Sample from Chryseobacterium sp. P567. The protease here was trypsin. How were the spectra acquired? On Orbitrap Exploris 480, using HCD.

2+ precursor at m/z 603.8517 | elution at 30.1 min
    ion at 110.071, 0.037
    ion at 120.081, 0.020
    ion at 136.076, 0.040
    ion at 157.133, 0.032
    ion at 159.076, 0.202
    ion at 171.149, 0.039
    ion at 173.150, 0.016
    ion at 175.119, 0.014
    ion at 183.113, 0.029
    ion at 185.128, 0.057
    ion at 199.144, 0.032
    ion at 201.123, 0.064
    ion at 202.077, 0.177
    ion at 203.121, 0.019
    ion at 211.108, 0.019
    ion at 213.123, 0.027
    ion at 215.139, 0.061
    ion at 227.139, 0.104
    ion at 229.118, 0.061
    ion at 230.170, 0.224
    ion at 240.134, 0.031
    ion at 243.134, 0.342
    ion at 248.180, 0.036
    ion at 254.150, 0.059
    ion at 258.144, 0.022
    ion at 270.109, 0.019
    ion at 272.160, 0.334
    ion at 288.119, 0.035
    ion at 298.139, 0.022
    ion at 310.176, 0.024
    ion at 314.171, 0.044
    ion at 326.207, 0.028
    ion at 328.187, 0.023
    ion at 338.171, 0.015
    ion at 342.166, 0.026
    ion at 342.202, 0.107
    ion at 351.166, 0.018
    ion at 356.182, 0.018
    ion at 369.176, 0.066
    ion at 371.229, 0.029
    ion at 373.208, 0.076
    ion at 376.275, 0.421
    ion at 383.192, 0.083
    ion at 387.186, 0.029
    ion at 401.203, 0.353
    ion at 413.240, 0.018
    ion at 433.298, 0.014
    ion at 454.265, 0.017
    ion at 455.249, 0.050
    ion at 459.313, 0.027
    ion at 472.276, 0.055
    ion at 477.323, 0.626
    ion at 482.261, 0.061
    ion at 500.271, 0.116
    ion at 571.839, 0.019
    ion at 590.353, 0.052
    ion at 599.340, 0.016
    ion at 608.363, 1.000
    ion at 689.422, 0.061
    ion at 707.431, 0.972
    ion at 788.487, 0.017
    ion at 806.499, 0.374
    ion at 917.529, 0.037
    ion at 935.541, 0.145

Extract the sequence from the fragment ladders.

The precursor ion (m/z 603.8517, charge 2+) has a neutral mass of 1205.689 Da.

y series, C-terminal residue first, counted from water plus a proton (19.018):
y1 376.275: +357.257 = K(+229.16)
y2 477.323: +101.048 = T
y3 608.363: +131.040 = M
y4 707.431: +99.068 = V
y5 806.499: +99.068 = V
y6 935.541: +129.042 = E
From the end of the y ladder to the whole peptide (MH+): 271.16 = a stretch of undetermined residues

Here is the b series, read from the N-terminus and starting from a proton (1.007):
b2 159.076: +158.069 = a gap that could be A + S, or G + T
b3 272.160: +113.084 = L/I
b4 401.203: +129.043 = E
b5 500.271: +99.068 = V
b6 599.340: +99.069 = V
Going from the last b ion to the whole peptide (MH+ minus water): 589.35 = a stretch of undetermined residues

Together the steps give [gap 158.069]LEVVMTK[+229.1629], with each open stretch written as its mass. L = Leu or Ile.

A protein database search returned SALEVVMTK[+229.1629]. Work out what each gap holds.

158.069 Da is SA, whose residues add up to 158.069.
Its calculated mass is 1205.689 Da, and the precursor gives 1205.689.

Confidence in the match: high
Fragment matches:
- 376.275: y1 +K[+229.1629]
- 477.323: y2 +T
- 608.363: y3 +M
- 707.431: y4 +V
- 806.499: y5 +V
- 935.541: y6 +E
- 159.076: b2 +SA
- 272.160: b3 +L
- 401.203: b4 +E
- 500.271: b5 +V
- 599.340: b6 +V
- 459.313: y2-18
- 590.353: y3-18
- 689.422: y4-18
- 788.487: y5-18
- 917.529: y6-18
- 254.150: b3-18
- 383.192: b4-18
- 482.261: b5-18
- 373.208: a4
- 472.276: a5
- 157.133: int(AL-28)
- 171.149: int(VV-28)
- 185.128: int(AL)
- 199.144: int(VV)
- 201.123: int(EV-28)
- 211.108: int(EV-18)
- 215.139: int(LE-28)
- 229.118: int(EV)
- 243.134: int(LE)
- 310.176: int(EVV-18)
- 314.171: int(ALE)
- 328.187: int(EVV)
- 342.202: int(LEV)
- 413.240: int(ALEV)
- 230.170: tag ion